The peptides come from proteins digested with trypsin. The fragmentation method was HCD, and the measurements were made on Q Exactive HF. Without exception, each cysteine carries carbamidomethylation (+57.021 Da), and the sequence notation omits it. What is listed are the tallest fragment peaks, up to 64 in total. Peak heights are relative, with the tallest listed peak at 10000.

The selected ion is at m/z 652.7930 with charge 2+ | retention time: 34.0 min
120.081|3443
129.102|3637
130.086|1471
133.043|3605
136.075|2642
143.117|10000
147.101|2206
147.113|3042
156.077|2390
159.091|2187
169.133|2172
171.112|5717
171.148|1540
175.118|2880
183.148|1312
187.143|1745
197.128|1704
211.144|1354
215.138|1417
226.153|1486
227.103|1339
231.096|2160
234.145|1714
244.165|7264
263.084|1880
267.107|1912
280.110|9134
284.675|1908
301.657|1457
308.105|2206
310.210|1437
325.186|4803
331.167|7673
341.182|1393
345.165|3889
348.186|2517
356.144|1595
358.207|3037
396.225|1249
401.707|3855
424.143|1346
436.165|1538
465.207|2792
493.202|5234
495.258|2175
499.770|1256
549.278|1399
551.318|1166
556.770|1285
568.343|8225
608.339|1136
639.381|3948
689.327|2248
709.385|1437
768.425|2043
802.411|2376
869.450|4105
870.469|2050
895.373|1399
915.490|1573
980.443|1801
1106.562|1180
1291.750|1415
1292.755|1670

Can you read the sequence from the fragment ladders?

For the precursor at m/z 652.7930 in charge state 2+, the neutral mass is 1303.571 Da.

The y ladder begins at 19.018 (water plus a proton) and is read from the C-terminus:
y1 147.113: +128.095 = K
y2 234.145: +87.032 = S
y3 348.186: +114.041 = N
y4 495.258: +147.072 = F
y5 608.339: +113.081 = L/I
y6 709.385: +101.046 = T
Remaining mass between the last y ion and MH+: 595.19 = a gap that this step does not resolve

From a start of one proton (1.007), the b ions read from the N-terminal end:
b2 308.105: +307.098 = a gap that could be C(+57.02) + F
b3 436.165: +128.060 = Q

Across the two ladders, b 436.165 to the complement of y 709.385: 160.04 = C(+57.02)

From these steps alone: [307.098]QCTLFNSK. L is written for L/I.

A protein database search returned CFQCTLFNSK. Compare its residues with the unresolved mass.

307.098 = C(cam)F (calculated 307.099)
Whole peptide: calculated 1303.569 Da, measured 1303.571.

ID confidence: firm
Fragment annotation:
- 120.081: imm(F)
- 129.102: y1-H2O
- 130.086: y1-NH3
- 133.043: a1
- 147.113: y1
- 234.145: y2
- 280.110: a2
- 308.105: b2
- 348.186: y3
- 436.165: b3
- 495.258: y4
- 608.339: y5
- 709.385: y6
- 980.443: y8-NH3